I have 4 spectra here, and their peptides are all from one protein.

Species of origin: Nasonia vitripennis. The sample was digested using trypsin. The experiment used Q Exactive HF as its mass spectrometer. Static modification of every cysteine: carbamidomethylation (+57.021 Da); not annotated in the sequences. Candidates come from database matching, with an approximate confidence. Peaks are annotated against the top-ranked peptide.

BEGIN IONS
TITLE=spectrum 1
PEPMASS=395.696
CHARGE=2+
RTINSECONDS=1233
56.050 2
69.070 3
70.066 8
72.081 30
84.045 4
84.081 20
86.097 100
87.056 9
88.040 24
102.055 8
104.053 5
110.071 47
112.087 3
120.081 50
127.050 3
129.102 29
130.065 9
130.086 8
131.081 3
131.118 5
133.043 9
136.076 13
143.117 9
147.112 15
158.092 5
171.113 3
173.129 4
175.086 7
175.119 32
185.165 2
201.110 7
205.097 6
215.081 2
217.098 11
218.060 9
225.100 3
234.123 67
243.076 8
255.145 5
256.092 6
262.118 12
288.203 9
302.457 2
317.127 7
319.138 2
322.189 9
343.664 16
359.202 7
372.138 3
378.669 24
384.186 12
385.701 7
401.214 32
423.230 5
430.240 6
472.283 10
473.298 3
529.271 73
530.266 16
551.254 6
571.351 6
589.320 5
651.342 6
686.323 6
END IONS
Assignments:
y1+ +R: 175.119
y3+ +PE: 401.214
y5+ +GA: 529.271
b2+ +NF: 262.118
b3+ +G: 319.138
y1-NH3+: 158.092
y3-NH3+: 384.186
a1+: 87.056
a2+: 234.123
immonium P: 70.066
immonium E-H2O: 84.045
immonium E: 102.055
immonium R-NH3: 112.087
immonium F: 120.081
Plausible peptides:
* NFGAPER (highly likely)

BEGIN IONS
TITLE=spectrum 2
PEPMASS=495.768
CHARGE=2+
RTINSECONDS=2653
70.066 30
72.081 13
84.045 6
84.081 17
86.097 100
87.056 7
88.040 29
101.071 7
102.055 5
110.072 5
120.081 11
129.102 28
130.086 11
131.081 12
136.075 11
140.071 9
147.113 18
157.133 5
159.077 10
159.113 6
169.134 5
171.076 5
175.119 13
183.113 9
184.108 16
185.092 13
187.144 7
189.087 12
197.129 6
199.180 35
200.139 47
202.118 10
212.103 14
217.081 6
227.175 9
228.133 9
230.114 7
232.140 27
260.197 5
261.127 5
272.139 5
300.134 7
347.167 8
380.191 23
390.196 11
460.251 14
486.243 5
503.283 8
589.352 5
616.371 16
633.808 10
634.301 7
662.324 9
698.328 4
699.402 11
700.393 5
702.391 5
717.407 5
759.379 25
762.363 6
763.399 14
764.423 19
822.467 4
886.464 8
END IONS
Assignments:
y1+ +K: 147.113
y3+ +NE: 390.196
y4+ +L: 503.283
y5+ +L: 616.371
y6+ +M[+15.9949]: 763.399
b2+ +NL: 228.133
y1-H2O+: 129.102
y1-NH3+: 130.086
y6-CH4SO+: 699.402
a1+: 87.056
a2+: 200.139
immonium E-H2O: 84.045
immonium K-NH3: 84.081
immonium L/I: 86.097
immonium E: 102.055
Plausible peptides:
* NLM[+15.9949]LLNEK (almost certain)

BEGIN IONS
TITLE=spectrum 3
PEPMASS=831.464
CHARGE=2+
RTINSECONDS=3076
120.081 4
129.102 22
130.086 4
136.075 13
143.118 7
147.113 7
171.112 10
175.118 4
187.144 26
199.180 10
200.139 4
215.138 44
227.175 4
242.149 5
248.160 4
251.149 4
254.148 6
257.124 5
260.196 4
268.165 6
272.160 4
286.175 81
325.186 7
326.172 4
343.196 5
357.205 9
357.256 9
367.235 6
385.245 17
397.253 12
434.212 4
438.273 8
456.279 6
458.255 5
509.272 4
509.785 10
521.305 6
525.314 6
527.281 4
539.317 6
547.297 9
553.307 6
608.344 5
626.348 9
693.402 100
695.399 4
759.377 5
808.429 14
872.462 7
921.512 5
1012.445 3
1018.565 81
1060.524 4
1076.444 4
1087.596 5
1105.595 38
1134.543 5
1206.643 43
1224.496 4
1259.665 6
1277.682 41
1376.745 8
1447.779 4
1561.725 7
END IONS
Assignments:
y1+ +K: 147.113
y2+ +L: 260.196
y3+ +H: 397.253
y4+ +Q: 525.314
y6+ +PA: 693.402
y7+ +D: 808.429
y8+ +I: 921.512
y9+ +P: 1018.565
y9++: 509.785
y10+ +S: 1105.595
y10++: 553.307
y11+ +T: 1206.643
y12+ +A: 1277.682
y13+ +V: 1376.745
y14+ +A: 1447.779
b2+ +TL: 215.138
b3+ +A: 286.175
b4+ +V: 385.245
b5+ +A: 456.279
y1-H2O+: 129.102
y1-NH3+: 130.086
y10-H2O+: 1087.596
y12-H2O+: 1259.665
b3-H2O+: 268.165
b4-H2O+: 367.235
b5-H2O+: 438.273
b6-H2O+: 539.317
b7-H2O+: 626.348
a2+: 187.144
internal AV-CO: 143.118
internal AV: 171.112
internal AVA: 242.149
internal HL: 251.149
internal VAT-H2O: 254.148
internal VAT: 272.160
internal PID: 326.172
internal AVAT: 343.196
internal PAQH: 434.212
internal PAQHL: 547.297
Plausible peptides:
* TLAVATSPIDPAQHLK (almost certain)

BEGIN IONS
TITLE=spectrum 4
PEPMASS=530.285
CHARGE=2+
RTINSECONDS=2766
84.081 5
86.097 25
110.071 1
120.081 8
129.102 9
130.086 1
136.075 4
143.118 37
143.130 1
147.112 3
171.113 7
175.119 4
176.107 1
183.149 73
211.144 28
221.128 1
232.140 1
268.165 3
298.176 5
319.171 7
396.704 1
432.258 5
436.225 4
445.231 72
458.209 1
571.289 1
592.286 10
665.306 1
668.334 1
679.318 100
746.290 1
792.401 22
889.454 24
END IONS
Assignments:
y1+ +R: 175.119
y2+ +G: 232.140
y3+ +S: 319.171
y4+ +I: 432.258
y5+ +C: 592.286
y6+ +S: 679.318
y7+ +I: 792.401
y7++: 396.704
y8+ +P: 889.454
y8++: 445.231
b2+ +GI: 171.113
b3+ +P: 268.165
y8-H2O++: 436.225
a2+: 143.118
internal IP-CO: 183.149
internal IP: 211.144
internal PIS: 298.176
internal PISC: 458.209
internal PISCI: 571.289
immonium L/I: 86.097
Plausible peptides:
* GIPISCISGR (almost certain)

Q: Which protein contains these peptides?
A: Transferrin (A0A7M7QMN1).

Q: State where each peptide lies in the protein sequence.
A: GIPISCISGR (52-61), NLMLLNEK (355-362), TLAVATSPIDPAQHLK (363-378), NFGAPER (389-395).

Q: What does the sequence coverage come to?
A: The coverage comes to 41 of 724 residues, or 6%.